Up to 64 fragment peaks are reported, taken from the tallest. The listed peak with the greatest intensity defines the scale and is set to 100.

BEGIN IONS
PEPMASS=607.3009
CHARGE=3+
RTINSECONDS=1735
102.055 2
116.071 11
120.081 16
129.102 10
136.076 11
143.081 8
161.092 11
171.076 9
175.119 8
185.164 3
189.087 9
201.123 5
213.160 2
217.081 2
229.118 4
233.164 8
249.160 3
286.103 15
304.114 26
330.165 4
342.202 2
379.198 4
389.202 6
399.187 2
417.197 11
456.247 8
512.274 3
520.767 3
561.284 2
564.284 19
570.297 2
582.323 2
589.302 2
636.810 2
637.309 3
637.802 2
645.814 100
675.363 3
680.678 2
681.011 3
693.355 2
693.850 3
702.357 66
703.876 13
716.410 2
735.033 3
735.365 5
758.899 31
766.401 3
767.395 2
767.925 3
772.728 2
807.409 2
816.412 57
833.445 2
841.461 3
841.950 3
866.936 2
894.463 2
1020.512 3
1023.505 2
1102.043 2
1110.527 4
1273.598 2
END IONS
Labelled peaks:
102.055	immonium E
120.081	immonium F
136.076	immonium Y
161.092	a2
171.076	b2-H2O
175.119	y1
189.087	b2
201.123	internal DL-CO
217.081	internal TD
229.118	internal DL
286.103	b3-H2O
304.114	b3
330.165	internal TDL
342.202	internal DLI
389.202	a4
399.187	b4-H2O
417.197	b4
456.247	y7++
512.274	b5-H2O
520.767	y8++
564.284	y9++
636.810	y10-H2O++
637.309	y10-H2O++ iso1
645.814	y10++
693.850	y11-NH3++
702.357	y11++
758.899	y12++
766.401	y6-NH3
807.409	y13-H2O++
816.412	y13++
866.936	y14++
894.463	y7-NH3
1023.505	y8-NH3
1110.527	y9-NH3
1273.598	y10-NH3
Suggested sequence: STDLIYSEQGRFFTR (90%)
PTMs: none; Molecular formula: C81H122N22O26; Mass error: -5.0 ppm; Bonds covered: 9 of 14; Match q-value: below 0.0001; Source protein: Cell division protein FtsA (Amuc_1101, B2UR42); Position in protein: 171-185; Organism: Akkermansia muciniphila; Observed mass: 1818.881 Da; Order not shown by the fragments: Q9-T14

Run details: Species: Akkermansia muciniphila ATCC BAA-835. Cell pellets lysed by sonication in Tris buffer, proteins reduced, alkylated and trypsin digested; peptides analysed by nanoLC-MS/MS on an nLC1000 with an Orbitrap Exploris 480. Conditions of this sample: strain: MucT (ATCC BAA-835); material: cells; medium: basal medium; treatment: vehicle control; time: 21 h. The digesting enzyme was trypsin. Fragmentation: HCD; instrument: Orbitrap Exploris 480.